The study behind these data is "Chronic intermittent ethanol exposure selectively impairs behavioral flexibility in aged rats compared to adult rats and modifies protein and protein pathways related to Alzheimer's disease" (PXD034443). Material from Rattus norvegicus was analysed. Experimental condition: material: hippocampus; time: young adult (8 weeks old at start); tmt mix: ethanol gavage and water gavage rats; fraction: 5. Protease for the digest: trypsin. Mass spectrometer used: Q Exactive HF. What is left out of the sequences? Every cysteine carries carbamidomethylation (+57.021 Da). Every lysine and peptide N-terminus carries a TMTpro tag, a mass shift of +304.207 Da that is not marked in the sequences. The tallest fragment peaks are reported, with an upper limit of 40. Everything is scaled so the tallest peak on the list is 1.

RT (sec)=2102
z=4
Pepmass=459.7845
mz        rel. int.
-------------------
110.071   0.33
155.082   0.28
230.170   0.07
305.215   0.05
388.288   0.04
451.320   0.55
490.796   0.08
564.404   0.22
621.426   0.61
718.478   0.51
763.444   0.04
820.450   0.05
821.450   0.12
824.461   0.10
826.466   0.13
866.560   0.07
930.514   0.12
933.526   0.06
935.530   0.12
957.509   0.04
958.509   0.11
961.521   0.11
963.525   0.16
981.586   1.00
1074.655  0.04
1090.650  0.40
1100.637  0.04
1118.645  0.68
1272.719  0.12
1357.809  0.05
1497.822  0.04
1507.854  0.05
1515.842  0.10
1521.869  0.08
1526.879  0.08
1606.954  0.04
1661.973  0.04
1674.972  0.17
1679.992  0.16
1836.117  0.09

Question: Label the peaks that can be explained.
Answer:
- 981.586: b3
- 1118.645: b4
- 621.426: y3
- 451.320: y1
- 718.478: y4
- 1090.650: a4
- 110.071: immonium H
- 155.082: internal PG
- 564.404: y2
- 1272.719: b6
- 1836.117: precursor
- 866.560: b2
- 305.215: whole tag
- 1100.637: b4-H2O

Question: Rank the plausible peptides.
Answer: KEDHPGIK (0.99)

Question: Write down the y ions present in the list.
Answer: y1, y2, y3 and y4.

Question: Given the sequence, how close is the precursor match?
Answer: The mass error is +0.1 ppm, as the calculated m/z is 459.7844.

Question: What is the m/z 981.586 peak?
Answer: The peak at m/z 981.586 is b3: the first 3 residues (KED), charge 1+.